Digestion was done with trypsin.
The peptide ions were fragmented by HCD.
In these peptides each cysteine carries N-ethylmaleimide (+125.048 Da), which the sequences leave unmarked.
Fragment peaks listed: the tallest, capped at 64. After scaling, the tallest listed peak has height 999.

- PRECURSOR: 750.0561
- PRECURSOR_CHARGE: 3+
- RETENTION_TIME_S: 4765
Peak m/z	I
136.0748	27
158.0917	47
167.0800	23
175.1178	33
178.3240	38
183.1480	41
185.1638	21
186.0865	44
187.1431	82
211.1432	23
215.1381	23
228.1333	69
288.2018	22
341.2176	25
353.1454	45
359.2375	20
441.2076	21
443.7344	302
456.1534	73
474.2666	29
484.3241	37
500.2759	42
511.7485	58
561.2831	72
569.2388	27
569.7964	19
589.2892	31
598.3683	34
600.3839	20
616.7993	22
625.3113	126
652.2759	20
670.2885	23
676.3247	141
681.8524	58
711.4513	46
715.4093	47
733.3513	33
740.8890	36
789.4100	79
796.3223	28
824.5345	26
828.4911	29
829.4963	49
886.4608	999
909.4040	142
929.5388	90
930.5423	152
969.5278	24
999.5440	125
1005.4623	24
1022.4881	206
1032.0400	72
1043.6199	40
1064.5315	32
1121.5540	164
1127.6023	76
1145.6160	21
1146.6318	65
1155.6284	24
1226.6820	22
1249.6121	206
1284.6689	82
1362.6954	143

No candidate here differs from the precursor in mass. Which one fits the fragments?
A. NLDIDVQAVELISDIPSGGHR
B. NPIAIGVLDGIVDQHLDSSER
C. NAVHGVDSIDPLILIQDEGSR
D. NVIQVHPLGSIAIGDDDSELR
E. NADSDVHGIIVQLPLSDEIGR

Choice E, NADSDVHGIIVQLPLSDEIGR. The counts of b and y ions that match are 2 for A, 1 for B, 3 for C, 2 for D and 23 for E.

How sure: 99%
Annotation: 158.0917 a2, 175.1178 y1, 183.1480 int. LP-28, 186.0865 b2, 211.1432 int. LP, 228.1333 int. VQ, 341.2176 int. IVQ, 443.7344 y8^2+, 474.2666 y4, 500.2759 y9^2+, 511.7485 b10^2+, 561.2831 b11^2+, 589.2892 y5, 616.7993 b12-17^2+, 625.3113 b12^2+, 676.3247 y6, 681.8524 b13^2+, 789.4100 y7, 796.3223 b8, 886.4608 y8, 909.4040 b9, 999.5440 y9, 1005.4623 b10-17, 1022.4881 b10, 1032.0400 y19^2+, 1121.5540 b11, 1127.6023 y10, 1226.6820 y11, 1249.6121 b12, 1362.6954 b13